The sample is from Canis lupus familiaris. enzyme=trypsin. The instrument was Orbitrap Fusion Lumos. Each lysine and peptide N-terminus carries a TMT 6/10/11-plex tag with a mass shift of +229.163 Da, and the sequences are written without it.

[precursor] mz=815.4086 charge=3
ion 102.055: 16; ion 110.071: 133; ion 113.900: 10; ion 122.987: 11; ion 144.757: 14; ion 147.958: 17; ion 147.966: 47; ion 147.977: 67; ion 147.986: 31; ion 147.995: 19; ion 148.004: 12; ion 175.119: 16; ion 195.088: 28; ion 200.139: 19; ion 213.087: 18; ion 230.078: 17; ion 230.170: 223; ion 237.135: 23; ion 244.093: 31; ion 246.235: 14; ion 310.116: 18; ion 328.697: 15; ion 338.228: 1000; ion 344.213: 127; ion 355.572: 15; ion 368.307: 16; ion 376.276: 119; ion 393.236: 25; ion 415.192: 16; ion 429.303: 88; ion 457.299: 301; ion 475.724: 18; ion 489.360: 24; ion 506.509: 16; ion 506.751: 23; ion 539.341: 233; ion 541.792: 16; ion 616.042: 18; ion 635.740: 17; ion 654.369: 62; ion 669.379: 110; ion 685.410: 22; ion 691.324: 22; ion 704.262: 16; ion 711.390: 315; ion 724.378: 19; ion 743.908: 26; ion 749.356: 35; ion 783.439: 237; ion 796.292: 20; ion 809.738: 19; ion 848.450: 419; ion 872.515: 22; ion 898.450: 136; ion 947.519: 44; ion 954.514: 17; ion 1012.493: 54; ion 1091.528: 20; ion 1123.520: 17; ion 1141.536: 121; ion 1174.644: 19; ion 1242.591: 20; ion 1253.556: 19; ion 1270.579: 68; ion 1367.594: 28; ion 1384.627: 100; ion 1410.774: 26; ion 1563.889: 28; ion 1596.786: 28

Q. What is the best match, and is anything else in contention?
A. NLPDNDNEENLVHGDYK
Conf.: 0.99

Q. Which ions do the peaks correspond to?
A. 848.450 (y5); 711.390 (y4); 457.299 (b2); 539.341 (y2); 230.170 (whole tag); 898.450 (b6); 110.071 (imm H); 344.213 (b1); 1141.536 (b8); 376.276 (y1); 669.379 (b4); 1384.627 (b10); 429.303 (a2); 1270.579 (b9); 654.369 (y3); 1012.493 (b7); 947.519 (y6); 244.093 (internal NE); 195.088 (internal HG); 1367.594 (b10-NH3); 1596.786 (b12); 237.135 (internal VH); 1242.591 (a9); 1174.644 (y8); 1253.556 (b9-NH3); 809.738 (p-NH3 3+); 213.087 (internal PD); 310.116 (internal HGD); 1123.520 (b8-H2O); 230.078 (internal DN); 102.055 (imm E)

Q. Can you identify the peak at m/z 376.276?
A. The annotation at m/z 376.276 is y1, which stands for the last residue (K), charge 1+.

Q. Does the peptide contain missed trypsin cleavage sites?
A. There are none.

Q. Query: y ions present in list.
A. y1, y2, y3, y4, y5, y6 and y8.

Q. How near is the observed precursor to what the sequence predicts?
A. The calculated m/z is 815.4080, so the error is +0.8 ppm.